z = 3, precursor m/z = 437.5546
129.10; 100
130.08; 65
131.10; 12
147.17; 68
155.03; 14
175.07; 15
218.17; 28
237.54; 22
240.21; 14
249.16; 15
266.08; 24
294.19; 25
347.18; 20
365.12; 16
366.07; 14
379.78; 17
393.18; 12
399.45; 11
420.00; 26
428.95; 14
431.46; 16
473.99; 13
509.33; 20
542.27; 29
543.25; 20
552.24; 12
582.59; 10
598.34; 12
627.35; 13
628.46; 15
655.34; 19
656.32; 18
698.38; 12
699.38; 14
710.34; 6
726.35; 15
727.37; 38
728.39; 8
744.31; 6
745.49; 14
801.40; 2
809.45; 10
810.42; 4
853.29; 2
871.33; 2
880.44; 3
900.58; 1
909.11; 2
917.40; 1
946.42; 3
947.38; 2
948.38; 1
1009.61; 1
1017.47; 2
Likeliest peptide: HQVHEKEEFK
Estimated confidence: secure
Mods: none
Elemental formula: C58H87N17O18
Protein: Neurofibromin (NF1, P21359)
Protein positions: 1576-1585
Order taken from the database: H1-Q2, E5-K6
Interpreted peaks:
129.10; 100 = y1-H2O
130.08; 65 = ?
131.10; 12 = ?
147.17; 68 = y1
155.03; 14 = ?
175.07; 15 = ?
218.17; 28 = ?
237.54; 22 = ?
240.21; 14 = ?
249.16; 15 = b2-NH3
266.08; 24 = b2
294.19; 25 = y2
347.18; 20 = b3-H2O
365.12; 16 = b3
366.07; 14 = ?
379.78; 17 = ?
393.18; 12 = ?
399.45; 11 = ?
420.00; 26 = ?
428.95; 14 = ?
431.46; 16 = ?
473.99; 13 = y7(2+)
509.33; 20 = b8(2+)
542.27; 29 = ?
543.25; 20 = ?
552.24; 12 = y4
582.59; 10 = b9(2+)
598.34; 12 = ?
627.35; 13 = ?
628.46; 15 = ?
655.34; 19 = ?
656.32; 18 = ?
698.38; 12 = ?
699.38; 14 = ?
710.34; 6 = ?
726.35; 15 = ?
727.37; 38 = ?
728.39; 8 = ?
744.31; 6 = ?
745.49; 14 = ?
801.40; 2 = ?
809.45; 10 = y6
810.42; 4 = y6+i
853.29; 2 = ?
871.33; 2 = ?
880.44; 3 = ?
900.58; 1 = ?
909.11; 2 = ?
917.40; 1 = ?
946.42; 3 = y7
947.38; 2 = y7+i
948.38; 1 = ?
1009.61; 1 = ?
1017.47; 2 = b8

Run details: This sample is of Homo sapiens origin. Experimental condition: strain: HEK; material: cell lysate; extract: GFP-Trap immunoprecipitation, on-bead trypsin/LysC digest; time: 2 days after transfection. The peptides result from digestion with trypsin. Tandem mass spectra were obtained on Orbitrap Fusion by means of HCD fragmentation. The fragment scans are low resolution (about ±0.5 m/z).